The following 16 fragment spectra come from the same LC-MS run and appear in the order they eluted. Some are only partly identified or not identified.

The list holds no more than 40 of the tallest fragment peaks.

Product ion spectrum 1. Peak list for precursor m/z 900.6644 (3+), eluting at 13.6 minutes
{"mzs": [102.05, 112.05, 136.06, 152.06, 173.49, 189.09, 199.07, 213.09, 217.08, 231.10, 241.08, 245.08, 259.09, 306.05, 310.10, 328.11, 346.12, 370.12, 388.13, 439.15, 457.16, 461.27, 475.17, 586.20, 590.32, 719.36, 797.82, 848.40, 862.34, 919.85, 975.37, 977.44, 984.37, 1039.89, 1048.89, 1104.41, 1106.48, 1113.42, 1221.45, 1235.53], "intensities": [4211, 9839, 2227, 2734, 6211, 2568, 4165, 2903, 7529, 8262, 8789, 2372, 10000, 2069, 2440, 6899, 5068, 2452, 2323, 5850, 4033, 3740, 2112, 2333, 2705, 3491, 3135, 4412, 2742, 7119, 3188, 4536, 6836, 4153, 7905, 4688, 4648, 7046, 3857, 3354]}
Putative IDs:
1. EESEEEEDEDDEEEEEEEK(cam)EK (prob. 0.60)
2. EESEEEEDEDDEEEEEEEKE(cam)K (prob. 0.05)
3. EESEEEEDEDDEEEEEEEKEK(cam) (prob. 0.05)
4. other (prob. 0.30)
These differ only in where the modification sits.
Annotation, taking the likeliest candidate: 461.27 y3 +K(cam)EK; 590.32 y4 +E; 719.36 y5 +E; 848.40 y6 +E; 977.44 y7 +E; 1106.48 y8 +E; 1235.53 y9 +E; 797.82 y12 2+ +DDE; 862.34 y13 2+ +E; 919.85 y14 2+ +D; 984.37 y15 2+ +E; 1048.89 y16 2+ +E; 1113.42 y17 2+ +E; 1221.45 y19 2+ +SE; 259.09 b2 +EE; 346.12 b3 +S; 475.17 b4 +E; 975.37 y15-H2O 2+; 1039.89 y16-H2O 2+; 1104.41 y17-H2O 2+; 241.08 b2-H2O; 328.11 b3-H2O; 457.16 b4-H2O; 586.20 b5-H2O; 102.05 a1; 231.10 a2; 189.09 int ES-CO; 199.07 int ES-H2O; 217.08 int ES; 245.08 int ED; 370.12 int EEE-H2O; 388.13 int EEE

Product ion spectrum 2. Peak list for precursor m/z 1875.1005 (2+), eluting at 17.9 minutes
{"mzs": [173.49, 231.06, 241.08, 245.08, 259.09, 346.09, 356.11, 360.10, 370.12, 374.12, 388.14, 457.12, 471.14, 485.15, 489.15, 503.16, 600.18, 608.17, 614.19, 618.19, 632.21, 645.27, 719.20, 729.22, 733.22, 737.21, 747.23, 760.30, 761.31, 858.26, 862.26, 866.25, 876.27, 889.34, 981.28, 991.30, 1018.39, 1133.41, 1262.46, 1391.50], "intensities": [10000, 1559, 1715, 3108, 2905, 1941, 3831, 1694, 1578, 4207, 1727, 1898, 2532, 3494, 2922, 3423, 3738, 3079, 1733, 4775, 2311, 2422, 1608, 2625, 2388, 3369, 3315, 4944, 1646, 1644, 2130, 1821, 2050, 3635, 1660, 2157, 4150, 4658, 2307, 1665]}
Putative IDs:
1. KEEEEDEEDEEDEEEEEDEEDEDEEEDDDD (prob. 0.90)
Calculated monoisotopic mass: 3748.1842 Da
Annotation: 608.17 y5; 737.21 y6 +E; 866.25 y7 +E; 981.28 y8 +D; 645.27 b5; 760.30 b6 +D; 889.34 b7 +E; 1018.39 b8 +E; 1133.41 b9 +D; 1262.46 b10 +E; 1391.50 b11 +E; 231.06 y2-H2O; 346.09 y3-H2O; 719.20 y6-H2O; 356.11 int EED-H2O; 360.10 int DED; 370.12 int EEE-H2O; 374.12 int EED; 388.14 int EEE; 489.15 int DEED; 503.16 int EEED

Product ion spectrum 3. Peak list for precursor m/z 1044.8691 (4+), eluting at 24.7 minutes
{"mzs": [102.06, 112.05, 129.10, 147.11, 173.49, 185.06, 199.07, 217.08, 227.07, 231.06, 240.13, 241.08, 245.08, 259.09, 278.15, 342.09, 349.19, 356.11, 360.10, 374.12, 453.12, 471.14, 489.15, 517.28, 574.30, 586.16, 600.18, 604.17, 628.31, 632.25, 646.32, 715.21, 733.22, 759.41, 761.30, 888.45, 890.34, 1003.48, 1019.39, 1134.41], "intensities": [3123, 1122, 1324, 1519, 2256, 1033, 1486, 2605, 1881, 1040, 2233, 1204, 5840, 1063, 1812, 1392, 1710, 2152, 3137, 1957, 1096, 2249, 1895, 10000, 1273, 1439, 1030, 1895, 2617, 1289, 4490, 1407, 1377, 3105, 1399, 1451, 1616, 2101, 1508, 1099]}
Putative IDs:
1. (cam)-KEDSDEEEDDDSEEDEEDDEDEDEDEDEIEPAAMK (prob. 0.30)
2. other (prob. 0.70)
Annotation: 147.11 y1 +K; 278.15 y2 +M; 349.19 y3 +A; 517.28 y5 +PA; 646.32 y6 +E; 759.41 y7 +I; 888.45 y8 +E; 1003.48 y9 +D; 632.25 b5; 761.30 b6 +E; 890.34 b7 +E; 1019.39 b8 +E; 1134.41 b9 +D; 129.10 y1-H2O; 628.31 y6-H2O; 199.07 int SE-H2O; 217.08 int SE; 227.07 int ED-H2O; 231.06 int DD; 240.13 int PAA; 241.08 int EE-H2O; 245.08 int ED; 259.09 int EE; 342.09 int EDD-H2O; 356.11 int DEE-H2O; 360.10 int EDD; 374.12 int DEE; 489.15 int EEDD; 102.06 immonium E

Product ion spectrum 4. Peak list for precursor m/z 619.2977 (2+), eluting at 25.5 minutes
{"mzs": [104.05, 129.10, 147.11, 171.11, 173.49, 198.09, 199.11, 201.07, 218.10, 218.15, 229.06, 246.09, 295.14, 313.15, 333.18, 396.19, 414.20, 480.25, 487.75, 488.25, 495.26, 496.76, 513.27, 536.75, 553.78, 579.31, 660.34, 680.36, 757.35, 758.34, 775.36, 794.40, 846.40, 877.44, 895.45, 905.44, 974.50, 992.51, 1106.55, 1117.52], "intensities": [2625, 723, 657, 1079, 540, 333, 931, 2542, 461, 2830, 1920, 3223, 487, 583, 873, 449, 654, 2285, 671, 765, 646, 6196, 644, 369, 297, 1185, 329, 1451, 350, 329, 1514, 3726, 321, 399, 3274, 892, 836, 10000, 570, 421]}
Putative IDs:
1. MNPTNTVFDAK (prob. 0.99)
Calculated monoisotopic mass: 1236.5809 Da
Annotation: 147.11 y1 +K; 218.15 y2 +A; 333.18 y3 +D; 480.25 y4 +F; 579.31 y5 +V; 680.36 y6 +T; 794.40 y7 +N; 895.45 y8 +T; 992.51 y9 +P; 496.76 y9 2+; 1106.55 y10 +N; 553.78 y10 2+; 246.09 b2 +MN; 129.10 y1-H2O; 877.44 y8-H2O; 974.50 y9-H2O; 487.75 y9-H2O 2+; 488.25 y9-NH3 2+; 229.06 b2-NH3; 218.10 a2; 171.11 int PT-CO; 199.11 int PT; 295.14 int NPT-H2O; 313.15 int NPT; 414.20 int PTNT; 513.27 int PTNTV; 660.34 int PTNTVF; 104.05 immonium M

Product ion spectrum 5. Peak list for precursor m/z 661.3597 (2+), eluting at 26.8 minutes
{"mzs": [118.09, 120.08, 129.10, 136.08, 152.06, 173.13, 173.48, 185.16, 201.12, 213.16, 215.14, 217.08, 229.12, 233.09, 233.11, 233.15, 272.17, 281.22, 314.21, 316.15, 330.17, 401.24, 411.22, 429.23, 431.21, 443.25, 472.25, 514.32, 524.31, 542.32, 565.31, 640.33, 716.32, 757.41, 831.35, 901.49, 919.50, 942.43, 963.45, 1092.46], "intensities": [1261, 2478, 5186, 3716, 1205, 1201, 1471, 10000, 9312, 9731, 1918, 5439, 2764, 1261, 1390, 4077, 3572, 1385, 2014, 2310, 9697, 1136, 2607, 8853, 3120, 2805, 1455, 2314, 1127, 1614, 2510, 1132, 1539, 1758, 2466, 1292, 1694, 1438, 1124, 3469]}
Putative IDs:
1. IKGEHPGLSIGDV (prob. 0.80)
2. other (prob. 0.20)
Annotation: 118.09 y1 +V; 233.11 y2 +D; 757.41 y8; 565.31 b5; 919.50 b9; 411.22 b4-NH3; 901.49 b9-H2O

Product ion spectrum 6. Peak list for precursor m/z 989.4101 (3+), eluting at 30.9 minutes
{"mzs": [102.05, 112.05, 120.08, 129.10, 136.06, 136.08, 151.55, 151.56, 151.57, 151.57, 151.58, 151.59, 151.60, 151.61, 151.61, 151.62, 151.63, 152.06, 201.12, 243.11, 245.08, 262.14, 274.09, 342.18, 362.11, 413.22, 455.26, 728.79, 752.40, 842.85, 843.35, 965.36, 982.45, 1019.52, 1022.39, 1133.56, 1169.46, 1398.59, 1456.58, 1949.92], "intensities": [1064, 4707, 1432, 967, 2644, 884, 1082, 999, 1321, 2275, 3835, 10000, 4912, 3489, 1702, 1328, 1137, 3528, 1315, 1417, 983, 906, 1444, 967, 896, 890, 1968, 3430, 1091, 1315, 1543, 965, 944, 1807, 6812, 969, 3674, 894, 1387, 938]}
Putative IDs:
1. (cam)-KPATPAEDDEDDDIDLFGSDNEEEDK (prob. 0.15)
2. K(cam)PATPAEDDEDDDIDLFGSDNEEEDK (prob. 0.10)
3. other (prob. 0.75)
These differ only in where the modification sits.
Annotation, taking the likeliest candidate: 262.14 y2 +DK; 965.36 y8; 1022.39 y9 +G; 1169.46 y10 +F; 455.26 b4; 752.40 b7 +PAE; 982.45 b9 +DD; 1456.58 b13; 728.79 b13 2+; 842.85 b15 2+ +ID; 129.10 y1-H2O; 102.05 immonium E; 120.08 immonium F; 843.35 b15 2+ iso1

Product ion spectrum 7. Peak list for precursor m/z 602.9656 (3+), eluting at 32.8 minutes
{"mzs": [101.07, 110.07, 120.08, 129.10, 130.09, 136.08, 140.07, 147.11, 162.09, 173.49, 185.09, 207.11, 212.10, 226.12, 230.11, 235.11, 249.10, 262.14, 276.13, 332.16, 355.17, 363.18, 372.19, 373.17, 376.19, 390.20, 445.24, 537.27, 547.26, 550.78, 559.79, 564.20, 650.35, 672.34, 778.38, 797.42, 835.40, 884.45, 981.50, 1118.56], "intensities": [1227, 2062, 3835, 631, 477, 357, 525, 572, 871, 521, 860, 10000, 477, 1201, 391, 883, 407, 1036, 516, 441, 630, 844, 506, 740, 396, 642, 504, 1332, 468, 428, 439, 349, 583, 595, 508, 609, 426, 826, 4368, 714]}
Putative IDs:
1. SFQTPQHPSFLFQDK (prob. 0.99)
Calculated monoisotopic mass: 1805.8737 Da
Annotation: 147.11 y1 +K; 262.14 y2 +D; 390.20 y3 +Q; 537.27 y4 +F; 650.35 y5 +L; 797.42 y6 +F; 884.45 y7 +S; 981.50 y8 +P; 1118.56 y9 +H; 559.79 y9 2+; 672.34 y11 2+ +PQ; 235.11 b2 +SF; 129.10 y1-H2O; 130.09 y1-NH3; 372.19 y3-H2O; 373.17 y3-NH3; 550.78 y9-H2O 2+; 778.38 y13-NH3 2+; 207.11 a2; 185.09 int PS; 212.10 int QT-H2O; 226.12 int PQ; 230.11 int QT; 276.13 int FQ; 332.16 int PSF; 363.18 int PQH; 445.24 int PSFL; 547.26 int PQHPS; 101.07 immonium Q; 110.07 immonium H; 120.08 immonium F

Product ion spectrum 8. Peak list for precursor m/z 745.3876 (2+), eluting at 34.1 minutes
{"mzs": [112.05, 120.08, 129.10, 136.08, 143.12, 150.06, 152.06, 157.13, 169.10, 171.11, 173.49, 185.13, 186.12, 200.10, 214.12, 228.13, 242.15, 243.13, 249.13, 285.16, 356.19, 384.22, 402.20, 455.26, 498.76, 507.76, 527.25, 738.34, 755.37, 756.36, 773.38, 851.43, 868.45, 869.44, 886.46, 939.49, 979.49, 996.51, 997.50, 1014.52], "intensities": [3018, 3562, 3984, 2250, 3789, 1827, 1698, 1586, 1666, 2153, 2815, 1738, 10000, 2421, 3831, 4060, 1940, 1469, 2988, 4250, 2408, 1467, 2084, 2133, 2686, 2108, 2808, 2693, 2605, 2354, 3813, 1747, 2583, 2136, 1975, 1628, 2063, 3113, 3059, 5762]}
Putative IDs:
1. QATKDAGTIAGLNVM (prob. 0.90)
Calculated monoisotopic mass: 1488.7606 Da
Annotation: 150.06 y1 +M; 249.13 y2 +V; 200.10 b2 +QA; 773.38 b8; 886.46 b9 +I; 1014.52 b11 +AG; 507.76 b11 2+; 527.25 b5-NH3; 755.37 b8-H2O; 756.36 b8-NH3; 868.45 b9-H2O; 869.44 b9-NH3; 939.49 b10-H2O; 996.51 b11-H2O; 997.50 b11-NH3; 498.76 b11-H2O 2+; 242.15 int IAG; 285.16 int GLN; 356.19 int AGLN; 384.22 int GLNV

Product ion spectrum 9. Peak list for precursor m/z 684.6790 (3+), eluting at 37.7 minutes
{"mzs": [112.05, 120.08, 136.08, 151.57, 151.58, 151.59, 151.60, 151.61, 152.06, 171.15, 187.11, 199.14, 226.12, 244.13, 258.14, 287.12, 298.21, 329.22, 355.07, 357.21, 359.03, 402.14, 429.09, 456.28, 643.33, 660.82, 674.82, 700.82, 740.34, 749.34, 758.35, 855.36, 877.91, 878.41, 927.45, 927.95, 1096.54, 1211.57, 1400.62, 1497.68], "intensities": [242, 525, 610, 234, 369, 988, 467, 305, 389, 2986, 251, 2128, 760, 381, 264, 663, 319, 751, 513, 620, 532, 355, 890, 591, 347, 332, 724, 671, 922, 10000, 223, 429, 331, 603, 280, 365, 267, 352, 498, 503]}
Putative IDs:
1. VVVSGLPPSGSWQDLKDHM (prob. 0.90)
Calculated monoisotopic mass: 2051.0146 Da
Annotation: 287.12 y2 +HM; 402.14 y3 +D; 643.33 y5 +LK; 758.35 y6 +D; 1400.62 y12; 700.82 y12 2+; 1497.68 y13 +P; 749.34 y13 2+; 877.91 y16 2+ +SGL; 927.45 y17 2+ +V; 199.14 b2 +VV; 298.21 b3 +V; 740.34 y6-H2O; 171.15 a2; 187.11 int VS; 244.13 int KD; 258.14 int SGL; 357.21 int DLK; 878.41 y16 2+ iso1; 927.95 y17 2+ iso1

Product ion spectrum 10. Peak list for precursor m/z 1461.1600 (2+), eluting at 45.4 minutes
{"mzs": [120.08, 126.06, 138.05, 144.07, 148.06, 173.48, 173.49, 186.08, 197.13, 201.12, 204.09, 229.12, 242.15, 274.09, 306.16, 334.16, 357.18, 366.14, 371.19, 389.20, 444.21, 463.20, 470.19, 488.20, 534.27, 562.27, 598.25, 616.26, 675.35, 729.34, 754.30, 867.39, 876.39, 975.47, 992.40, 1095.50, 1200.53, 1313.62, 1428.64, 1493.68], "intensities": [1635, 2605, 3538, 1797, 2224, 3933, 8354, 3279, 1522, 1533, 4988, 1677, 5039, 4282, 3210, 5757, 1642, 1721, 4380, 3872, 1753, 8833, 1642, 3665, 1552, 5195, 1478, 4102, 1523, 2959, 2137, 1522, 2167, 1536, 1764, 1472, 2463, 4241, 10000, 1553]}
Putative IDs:
1. FWEVISDEHGIDPSGNYVGDSDLQLE (prob. 0.90)
Calculated monoisotopic mass: 2920.3039 Da
Annotation: 148.06 y1 +E; 389.20 y3 +QL; 876.39 y8; 975.47 y9 +V; 1493.68 y14; 334.16 b2 +FW; 463.20 b3 +E; 562.27 b4 +V; 675.35 b5 +I; 1200.53 b10; 1313.62 b11 +I; 1428.64 b12 +D; 371.19 y3-H2O; 306.16 a2; 534.27 a4; 201.12 int IS; 229.12 int EV; 242.15 int LQ; 357.18 int DLQ; 444.21 int SDLQ; 120.08 immonium F

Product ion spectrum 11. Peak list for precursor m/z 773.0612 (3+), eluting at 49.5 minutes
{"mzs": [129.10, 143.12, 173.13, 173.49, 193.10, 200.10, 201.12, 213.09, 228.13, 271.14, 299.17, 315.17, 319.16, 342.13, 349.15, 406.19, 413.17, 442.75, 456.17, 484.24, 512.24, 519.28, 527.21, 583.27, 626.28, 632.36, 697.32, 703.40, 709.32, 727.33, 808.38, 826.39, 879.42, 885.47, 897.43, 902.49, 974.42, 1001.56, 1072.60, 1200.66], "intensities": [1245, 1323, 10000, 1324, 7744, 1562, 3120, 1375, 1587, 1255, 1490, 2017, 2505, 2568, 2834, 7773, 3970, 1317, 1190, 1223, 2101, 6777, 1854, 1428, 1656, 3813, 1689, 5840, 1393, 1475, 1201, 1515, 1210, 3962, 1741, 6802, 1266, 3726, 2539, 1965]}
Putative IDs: not identified

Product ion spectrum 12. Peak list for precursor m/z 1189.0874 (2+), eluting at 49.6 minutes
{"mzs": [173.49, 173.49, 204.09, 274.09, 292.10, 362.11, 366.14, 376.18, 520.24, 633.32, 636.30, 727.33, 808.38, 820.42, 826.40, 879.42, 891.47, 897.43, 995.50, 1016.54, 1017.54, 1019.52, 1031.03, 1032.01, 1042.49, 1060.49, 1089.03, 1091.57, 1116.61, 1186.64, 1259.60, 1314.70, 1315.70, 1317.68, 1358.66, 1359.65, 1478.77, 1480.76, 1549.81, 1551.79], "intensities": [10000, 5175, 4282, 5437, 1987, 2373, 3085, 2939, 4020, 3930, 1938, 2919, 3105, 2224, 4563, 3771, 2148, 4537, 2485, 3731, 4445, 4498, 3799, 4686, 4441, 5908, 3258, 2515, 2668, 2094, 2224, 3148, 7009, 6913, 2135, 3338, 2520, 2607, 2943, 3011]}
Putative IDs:
1. SINPDEAVAYGAAVQAAILM(ox)GD(cam)K (prob. 0.55)
2. SINPDEAVAYGAAVQAAILM(ox)GDK(cam) (prob. 0.15)
3. other (prob. 0.30)
These differ only in where the modification sits.
Annotation, taking the likeliest candidate: 376.18 y3 +GD(cam)K; 636.30 y5 +LM(ox); 820.42 y7 +AI; 891.47 y8 +A; 1019.52 y9 +Q; 1317.68 y13; 1480.76 y14 +Y; 1551.79 y15 +A; 1032.01 y20 2+; 1089.03 y21 2+ +N; 727.33 b7; 826.40 b8 +V; 897.43 b9 +A; 1060.49 b10 +Y; 1259.60 b13 +GAA; 1358.66 b14 +V; 808.38 b8-H2O; 879.42 b9-H2O; 1042.49 b10-H2O; 1359.65 b14 iso1

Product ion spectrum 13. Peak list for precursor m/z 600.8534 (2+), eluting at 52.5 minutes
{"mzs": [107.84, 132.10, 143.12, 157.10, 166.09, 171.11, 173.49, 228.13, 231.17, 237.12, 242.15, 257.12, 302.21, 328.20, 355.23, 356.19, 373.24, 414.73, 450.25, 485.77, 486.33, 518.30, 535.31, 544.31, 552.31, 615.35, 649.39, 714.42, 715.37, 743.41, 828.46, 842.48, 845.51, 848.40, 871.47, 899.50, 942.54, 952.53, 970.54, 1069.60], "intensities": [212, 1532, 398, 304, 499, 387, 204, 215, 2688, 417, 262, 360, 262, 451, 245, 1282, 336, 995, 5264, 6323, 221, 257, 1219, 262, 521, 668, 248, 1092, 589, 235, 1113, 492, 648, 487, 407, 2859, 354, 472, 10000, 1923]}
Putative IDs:
1. VGAGAPVYLAAVL (prob. 0.99)
Calculated monoisotopic mass: 1199.6914 Da
Annotation: 132.10 y1 +L; 231.17 y2 +V; 302.21 y3 +A; 373.24 y4 +A; 486.33 y5 +L; 649.39 y6 +Y; 845.51 y8 +PV; 157.10 b2 +VG; 228.13 b3 +A; 356.19 b5 +GA; 552.31 b7 +PV; 828.46 b9 +YL; 899.50 b10 +A; 970.54 b11 +A; 1069.60 b12 +V; 355.23 y4-H2O; 952.53 b11-H2O; 328.20 a5; 942.54 a11; 143.12 int AV-CO; 171.11 int AV; 242.15 int AAV; 257.12 int GAGA; 544.31 int PVYLA; 615.35 int PVYLAA

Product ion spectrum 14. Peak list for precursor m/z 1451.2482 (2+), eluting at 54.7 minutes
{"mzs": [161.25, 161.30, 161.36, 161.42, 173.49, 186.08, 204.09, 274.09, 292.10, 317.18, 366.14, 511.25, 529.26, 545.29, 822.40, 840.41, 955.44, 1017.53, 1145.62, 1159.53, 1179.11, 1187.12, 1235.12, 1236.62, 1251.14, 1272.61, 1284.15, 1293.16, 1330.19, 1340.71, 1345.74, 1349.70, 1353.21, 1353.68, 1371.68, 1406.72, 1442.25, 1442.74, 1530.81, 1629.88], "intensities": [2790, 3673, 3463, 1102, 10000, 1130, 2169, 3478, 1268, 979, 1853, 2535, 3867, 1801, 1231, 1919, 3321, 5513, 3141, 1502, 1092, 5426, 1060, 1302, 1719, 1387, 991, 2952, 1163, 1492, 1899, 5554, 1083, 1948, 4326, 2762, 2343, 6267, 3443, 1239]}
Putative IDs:
1. ELASQPDVDGFLVGGASLKPEFVDIINA (prob. 0.99)
Calculated monoisotopic mass: 2900.4808 Da
Annotation: 317.18 y3 +INA; 545.29 y5 +DI; 1017.53 y9; 1145.62 y10 +K; 1345.74 y12 +SL; 1530.81 y15 +GGA; 1629.88 y16 +V; 1187.12 y23 2+; 1251.14 y24 2+ +Q; 1330.19 y26 2+ +AS; 529.26 b5; 840.41 b8 +PDV; 955.44 b9 +D; 1159.53 b11 +GF; 1272.61 b12 +L; 1371.68 b13 +V; 1179.11 b23 2+; 1236.62 b24 2+ +D; 1293.16 b25 2+ +I; 1349.70 b26 2+ +I; 1406.72 b27 2+ +N; 511.25 b5-H2O; 822.40 b8-H2O; 1353.68 b13-H2O; 1284.15 b25-H2O 2+; 1340.71 b26-H2O 2+; 1442.25 prec-H2O 2+; 1442.74 prec-NH3 2+

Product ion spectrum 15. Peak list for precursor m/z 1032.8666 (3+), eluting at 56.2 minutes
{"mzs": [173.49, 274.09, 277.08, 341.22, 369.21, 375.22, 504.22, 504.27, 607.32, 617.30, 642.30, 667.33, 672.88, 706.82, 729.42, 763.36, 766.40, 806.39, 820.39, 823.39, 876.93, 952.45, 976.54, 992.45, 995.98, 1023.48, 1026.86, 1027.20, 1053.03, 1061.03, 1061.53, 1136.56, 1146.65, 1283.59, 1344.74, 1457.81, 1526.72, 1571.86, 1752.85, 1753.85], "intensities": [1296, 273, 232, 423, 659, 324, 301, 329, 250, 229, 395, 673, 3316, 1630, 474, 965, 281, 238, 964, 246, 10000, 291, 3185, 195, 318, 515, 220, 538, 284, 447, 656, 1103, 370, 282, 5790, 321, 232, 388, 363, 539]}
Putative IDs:
1. H(cam)LEGLSEEAIM(ox)ELNLPTGIPIVYELDK (prob. 0.40)
2. (cam)-HLEGLSEEAIM(ox)ELNLPTGIPIVYELDK (prob. 0.15)
3. HLE(cam)GLSEEAIM(ox)ELNLPTGIPIVYELDK (prob. 0.05)
4. other (prob. 0.40)
These differ only in where the modification sits.
Annotation, taking the likeliest candidate: 375.22 y3 +LDK; 504.27 y4 +E; 667.33 y5 +Y; 766.40 y6 +V; 976.54 y8 +PI; 1146.65 y10 +GI; 1344.74 y12 +PT; 672.88 y12 2+; 1457.81 y13 +L; 729.42 y13 2+; 1571.86 y14 +N; 607.32 b5; 823.39 b7 +SE; 1023.48 b9 +EA; 1136.56 b10 +I; 1283.59 b11 +M(ox); 642.30 b11 2+; 706.82 b12 2+ +E; 763.36 b13 2+ +L; 820.39 b14 2+ +N; 1752.85 b15 +L; 876.93 b15 2+; 1061.03 b19 2+; 995.98 b18-NH3 2+; 1026.86 prec-H2O 3+; 1027.20 prec-NH3 3+; 277.08 int M(ox)E; 341.22 int LNL; 369.21 int LPTG; 504.22 int M(ox)ELN; 1061.53 b19 2+ iso1; 1753.85 b15 iso1

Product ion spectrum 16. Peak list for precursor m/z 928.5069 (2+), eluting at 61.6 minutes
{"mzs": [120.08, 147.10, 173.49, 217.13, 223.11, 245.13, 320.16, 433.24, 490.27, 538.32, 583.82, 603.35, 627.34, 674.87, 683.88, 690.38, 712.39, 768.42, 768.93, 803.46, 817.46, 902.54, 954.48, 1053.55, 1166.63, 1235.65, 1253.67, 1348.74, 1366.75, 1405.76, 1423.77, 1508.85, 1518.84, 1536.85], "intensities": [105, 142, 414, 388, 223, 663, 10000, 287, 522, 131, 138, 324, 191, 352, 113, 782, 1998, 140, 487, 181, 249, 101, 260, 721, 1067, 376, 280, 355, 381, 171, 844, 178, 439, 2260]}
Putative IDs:
1. LPIDVTEGEVISLGLPFG (prob. 0.98)
Calculated monoisotopic mass: 1854.9979 Da
Annotation: 223.11 y2 +FG; 320.16 y3 +P; 433.24 y4 +L; 490.27 y5 +G; 603.35 y6 +L; 690.38 y7 +S; 803.46 y8 +I; 902.54 y9 +V; 538.32 b5; 768.42 b7 +TE; 954.48 b9 +GE; 1053.55 b10 +V; 1166.63 b11 +I; 1253.67 b12 +S; 1366.75 b13 +L; 1423.77 b14 +G; 1536.85 b15 +L; 1235.65 b12-H2O; 1348.74 b13-H2O; 1405.76 b14-H2O; 1518.84 b15-H2O; 1508.85 a15; 217.13 int PF-CO; 245.13 int PF; 120.08 immonium F

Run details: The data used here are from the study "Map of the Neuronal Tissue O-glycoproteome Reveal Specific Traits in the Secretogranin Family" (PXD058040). Source organism: Homo sapiens. The study maps GalNAc-type O-glycosylation and glycosaminoglycan (GAG) attachment sites on neuronal proteins. These runs analyse GAG-glycopeptides from the secretome of wild-type SH-SY5Y neuroblastoma cells, used to identify GAG attachment sites, for example on Chromogranin A. Conditions of this sample: strain: SH-SY5Y; material: conditioned culture medium (secretome); genotype: wild type; medium: serum-free RPMI. The peptides result from digestion with trypsin. Fragmentation was carried out by HCD, with Orbitrap Fusion as the instrument.